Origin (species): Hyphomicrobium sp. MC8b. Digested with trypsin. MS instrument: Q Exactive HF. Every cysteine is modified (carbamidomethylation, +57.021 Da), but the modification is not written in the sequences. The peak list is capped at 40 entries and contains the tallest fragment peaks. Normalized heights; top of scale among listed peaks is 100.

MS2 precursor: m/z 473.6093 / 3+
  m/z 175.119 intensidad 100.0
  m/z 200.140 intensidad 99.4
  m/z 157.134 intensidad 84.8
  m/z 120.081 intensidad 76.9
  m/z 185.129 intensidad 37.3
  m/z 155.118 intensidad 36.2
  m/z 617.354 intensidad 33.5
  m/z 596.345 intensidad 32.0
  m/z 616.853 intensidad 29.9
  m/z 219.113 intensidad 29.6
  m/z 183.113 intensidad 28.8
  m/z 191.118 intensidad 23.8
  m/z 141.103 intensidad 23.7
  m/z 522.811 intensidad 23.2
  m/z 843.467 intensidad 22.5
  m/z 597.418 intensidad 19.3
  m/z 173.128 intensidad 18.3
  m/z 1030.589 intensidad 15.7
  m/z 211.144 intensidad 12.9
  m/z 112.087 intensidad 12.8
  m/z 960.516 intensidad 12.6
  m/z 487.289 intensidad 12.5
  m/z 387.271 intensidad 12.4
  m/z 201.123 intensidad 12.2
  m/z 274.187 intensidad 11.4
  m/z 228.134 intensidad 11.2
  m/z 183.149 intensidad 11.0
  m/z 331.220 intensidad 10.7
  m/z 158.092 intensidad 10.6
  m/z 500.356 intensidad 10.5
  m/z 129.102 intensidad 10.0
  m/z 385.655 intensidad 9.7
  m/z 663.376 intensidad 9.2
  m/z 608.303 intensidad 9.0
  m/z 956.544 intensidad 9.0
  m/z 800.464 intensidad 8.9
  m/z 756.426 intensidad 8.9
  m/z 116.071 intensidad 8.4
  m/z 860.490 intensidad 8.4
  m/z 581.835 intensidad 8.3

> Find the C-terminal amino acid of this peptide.
Arginine, R.

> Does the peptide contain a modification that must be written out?
No modifications to list.

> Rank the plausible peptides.
NIFALSSLLERR [99%]

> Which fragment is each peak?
{"y1": 175.12, "a2": 200.14, "internal-AL-CO": 157.13, "imm. F": 120.08, "internal-AL": 185.13, "y10++": 596.35, "internal-FA": 219.11, "internal-LS-H2O": 183.11, "internal-FA-CO": 191.12, "y9++": 522.81, "y7-NH3": 843.47, "internal-LS-CO": 173.13, "imm. R-NH3": 112.09, "y8++": 487.29, "internal-LS": 201.12, "b2": 228.13, "y2": 331.22, "y1-NH3": 158.09, "y8-NH3": 956.54, "y7": 860.49}

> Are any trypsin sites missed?
It contains 1, located after R11.

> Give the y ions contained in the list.
y1, y2, y7, y8, y9 and y10.

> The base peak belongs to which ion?
m/z 175.119 corresponds to y1, i.e. the last residue (R), charge 1+.